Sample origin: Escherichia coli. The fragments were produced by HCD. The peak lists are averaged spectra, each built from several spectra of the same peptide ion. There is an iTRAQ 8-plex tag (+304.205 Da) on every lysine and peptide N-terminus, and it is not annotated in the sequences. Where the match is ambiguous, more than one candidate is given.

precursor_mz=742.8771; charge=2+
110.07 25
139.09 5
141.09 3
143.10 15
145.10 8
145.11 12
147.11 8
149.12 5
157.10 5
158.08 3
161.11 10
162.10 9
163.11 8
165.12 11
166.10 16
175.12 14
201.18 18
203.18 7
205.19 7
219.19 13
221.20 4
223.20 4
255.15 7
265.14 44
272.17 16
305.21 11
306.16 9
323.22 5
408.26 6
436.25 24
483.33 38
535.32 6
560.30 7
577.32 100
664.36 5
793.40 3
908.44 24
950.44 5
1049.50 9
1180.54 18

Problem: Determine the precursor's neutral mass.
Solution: The value is 1483.740 Da, the product of (m/z − 1.00728) and 2.

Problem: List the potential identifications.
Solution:
1) MVEEDPAHPR | secure, 99%

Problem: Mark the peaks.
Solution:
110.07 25 imm H
139.09 5 ?
141.09 3 ?
143.10 15 ?
145.10 8 ?
145.11 12 ?
147.11 8 ?
149.12 5 ?
157.10 5 ?
158.08 3 ?
161.11 10 ?
162.10 9 ?
163.11 8 ?
165.12 11 ?
166.10 16 ?
175.12 14 y(1)
201.18 18 ?
203.18 7 ?
205.19 7 ?
219.19 13 ?
221.20 4 ?
223.20 4 ?
255.15 7 y(2)-NH3
265.14 44 ?
272.17 16 y(2)
305.21 11 cleaved tag
306.16 9 int. PAH
323.22 5 ?
408.26 6 a(1)
436.25 24 b(1)
483.33 38 ?
535.32 6 b(2)
560.30 7 y(5)-NH3
577.32 100 y(5)
664.36 5 b(3)
793.40 3 b(4)
908.44 24 b(5)
950.44 5 y(8)
1049.50 9 y(9)
1180.54 18 ?

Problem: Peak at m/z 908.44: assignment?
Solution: The peak at m/z 908.44 is b(5): the first 5 residues (MVEED), charge 1+.

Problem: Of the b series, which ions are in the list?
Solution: b1, b2, b3, b4 and b5.